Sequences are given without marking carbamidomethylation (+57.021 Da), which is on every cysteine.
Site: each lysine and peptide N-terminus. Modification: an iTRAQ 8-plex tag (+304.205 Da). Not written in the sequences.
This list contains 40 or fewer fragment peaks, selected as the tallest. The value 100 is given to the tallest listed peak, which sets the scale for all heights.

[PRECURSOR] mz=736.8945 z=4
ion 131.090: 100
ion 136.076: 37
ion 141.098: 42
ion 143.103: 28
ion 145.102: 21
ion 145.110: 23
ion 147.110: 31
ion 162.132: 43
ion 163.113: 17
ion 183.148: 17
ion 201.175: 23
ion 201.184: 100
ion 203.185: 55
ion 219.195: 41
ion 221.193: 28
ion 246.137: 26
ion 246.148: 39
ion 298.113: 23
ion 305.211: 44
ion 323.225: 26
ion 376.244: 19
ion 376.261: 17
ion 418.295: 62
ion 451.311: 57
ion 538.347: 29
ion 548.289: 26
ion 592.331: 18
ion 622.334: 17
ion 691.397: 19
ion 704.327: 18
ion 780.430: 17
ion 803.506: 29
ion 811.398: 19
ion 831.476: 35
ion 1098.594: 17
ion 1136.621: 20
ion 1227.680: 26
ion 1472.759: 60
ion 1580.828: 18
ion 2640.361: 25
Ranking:
1. INDRYEFPLQLDLDREDGK	90%
Modifications: only the fixed ones
Molecular formula: C116[13C]14H206N34[15N]2O41
Monoisotopic mass: 2943.5552 Da
Mass error: -2.1 ppm
Intensity explained: 20%
Cleavages seen: 5 of 18
Observed mass: 2943.549 Da
Order not fixed by the main ion series: N2-E6, F7-Q10, L11-D12, L13-G18
Matched peaks: 451.311 = y1, 1136.621 = y7, 418.295 = b1, 548.289 = b6++, 1580.828 = b10, 136.076 = immonium Y, 305.211 = whole tag

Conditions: The origin of the sample is Arachis hypogaea. Recorded for this sample: run type: fraction series; material: shell; extract: high-pH reversed-phase peptide fraction; itraq channels: mixed treatment conditions. Proteolysis: trypsin. MS/MS acquired on TripleTOF 5600.